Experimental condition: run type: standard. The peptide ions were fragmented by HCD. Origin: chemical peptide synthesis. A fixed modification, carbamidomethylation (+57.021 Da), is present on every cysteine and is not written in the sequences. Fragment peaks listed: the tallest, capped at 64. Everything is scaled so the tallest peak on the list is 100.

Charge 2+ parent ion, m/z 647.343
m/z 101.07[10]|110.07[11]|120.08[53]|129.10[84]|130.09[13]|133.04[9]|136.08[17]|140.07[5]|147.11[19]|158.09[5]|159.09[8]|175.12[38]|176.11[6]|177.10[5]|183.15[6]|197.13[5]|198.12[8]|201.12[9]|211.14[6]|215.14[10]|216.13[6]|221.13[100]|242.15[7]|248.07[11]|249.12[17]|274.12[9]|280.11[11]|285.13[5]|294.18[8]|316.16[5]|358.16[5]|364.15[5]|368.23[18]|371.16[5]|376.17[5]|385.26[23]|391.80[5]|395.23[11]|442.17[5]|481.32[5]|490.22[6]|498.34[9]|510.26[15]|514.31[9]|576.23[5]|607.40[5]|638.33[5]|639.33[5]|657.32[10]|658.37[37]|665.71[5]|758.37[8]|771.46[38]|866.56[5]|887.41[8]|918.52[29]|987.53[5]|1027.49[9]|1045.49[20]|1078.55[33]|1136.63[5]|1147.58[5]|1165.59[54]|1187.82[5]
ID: KSCFLCLPLR
Est. probability: 0.99
Mods: only the fixed ones
Formula: C57H96N16O14S2
Backbone bonds with an ion: 8 of 9
Neutral mass: 1292.671 Da
Order taken from the database: P8-L9
Peak identities:
m/z 101.07[10] ?|110.07[11] ?|120.08[53] imm. F|129.10[84] ?|130.09[13] ?|133.04[9] imm. C(cam)|136.08[17] ?|140.07[5] ?|147.11[19] ?|158.09[5] y1-NH3|159.09[8] ?|175.12[38] y1|176.11[6] ?|177.10[5] ?|183.15[6] internal LP-CO|197.13[5] ?|198.12[8] b2-H2O|201.12[9] ?|211.14[6] internal LP|215.14[10] ?|216.13[6] b2|221.13[100] ?|242.15[7] ?|248.07[11] internal SC|249.12[17] ?|274.12[9] internal LC|280.11[11] ?|285.13[5] ?|294.18[8] ?|316.16[5] ?|358.16[5] b3-H2O|364.15[5] ?|368.23[18] y3-NH3|371.16[5] ?|376.17[5] b3|385.26[23] y3|391.80[5] ?|395.23[11] ?|442.17[5] ?|481.32[5] y4-NH3|490.22[6] ?|498.34[9] y4|510.26[15] ?|514.31[9] ?|576.23[5] ?|607.40[5] ?|638.33[5] precursor-H2O(2+)|639.33[5] ?|657.32[10] ?|658.37[37] y5|665.71[5] ?|758.37[8] ?|771.46[38] y6|866.56[5] ?|887.41[8] ?|918.52[29] y7|987.53[5] ?|1027.49[9] ?|1045.49[20] ?|1078.55[33] y8|1136.63[5] ?|1147.58[5] y9-H2O|1165.59[54] y9|1187.82[5] ?